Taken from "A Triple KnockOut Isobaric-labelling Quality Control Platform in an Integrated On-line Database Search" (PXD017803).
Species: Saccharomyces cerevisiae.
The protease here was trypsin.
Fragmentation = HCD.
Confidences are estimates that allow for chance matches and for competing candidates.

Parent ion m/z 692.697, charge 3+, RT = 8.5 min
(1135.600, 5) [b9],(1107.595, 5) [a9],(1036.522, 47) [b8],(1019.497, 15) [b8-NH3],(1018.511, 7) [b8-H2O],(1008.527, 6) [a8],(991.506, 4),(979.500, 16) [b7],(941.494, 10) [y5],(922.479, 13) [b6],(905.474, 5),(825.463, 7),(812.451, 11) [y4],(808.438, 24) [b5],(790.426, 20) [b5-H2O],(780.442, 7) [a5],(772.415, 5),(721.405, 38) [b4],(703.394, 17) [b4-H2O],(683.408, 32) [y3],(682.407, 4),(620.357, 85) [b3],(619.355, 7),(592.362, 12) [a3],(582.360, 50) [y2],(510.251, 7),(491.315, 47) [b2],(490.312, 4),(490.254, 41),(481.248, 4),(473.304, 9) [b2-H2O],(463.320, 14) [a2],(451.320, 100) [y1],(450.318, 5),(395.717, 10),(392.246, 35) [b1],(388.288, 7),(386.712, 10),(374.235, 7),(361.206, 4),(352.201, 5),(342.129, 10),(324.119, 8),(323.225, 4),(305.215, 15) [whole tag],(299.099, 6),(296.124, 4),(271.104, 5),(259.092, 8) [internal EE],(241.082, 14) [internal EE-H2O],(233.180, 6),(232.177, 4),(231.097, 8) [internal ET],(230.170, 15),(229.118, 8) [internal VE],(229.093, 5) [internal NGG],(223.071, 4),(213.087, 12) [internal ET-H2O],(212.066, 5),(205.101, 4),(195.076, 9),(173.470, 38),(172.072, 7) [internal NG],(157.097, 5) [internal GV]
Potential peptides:
  (itraq8)-SVETSNGGVEETMK(itraq8) (prob. 0.99)
Monoisotopic mass: 2075.0666 Da | Cleavages seen: 13 of 13 | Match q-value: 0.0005 | Protein match: Probable metalloprotease ARX1 (ARX1, Q03862) | Neutral mass: 2075.069 Da | Residues the ladder does not order: none